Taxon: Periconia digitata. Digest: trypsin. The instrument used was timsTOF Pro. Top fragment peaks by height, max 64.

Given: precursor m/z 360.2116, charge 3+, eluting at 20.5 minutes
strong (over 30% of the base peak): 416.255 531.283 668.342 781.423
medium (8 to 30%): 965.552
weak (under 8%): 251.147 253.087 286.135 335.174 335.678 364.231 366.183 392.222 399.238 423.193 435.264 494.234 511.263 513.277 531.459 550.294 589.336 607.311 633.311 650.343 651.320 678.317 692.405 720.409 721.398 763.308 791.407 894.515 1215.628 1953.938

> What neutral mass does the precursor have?
It is 1077.613 Da, since (m/z − 1.00728) × 3 gives that value.

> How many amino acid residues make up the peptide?
Residue count: 10.

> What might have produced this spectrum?
LALIHDGLAR
Certainty: secure, 99%

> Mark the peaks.
251.147 [int. IH], 286.135 [int. DGL], 364.231 [int. LIH], 399.238 [y4-NH3], 416.255 [y4], 423.193 [int. IHDG], 513.277 [y5-H2O], 531.283 [y5], 650.343 [y6-H2O], 651.320 [y6-NH3], 668.342 [y6], 692.405 [a7], 720.409 [b7], 781.423 [y7], 894.515 [y8], 965.552 [y9]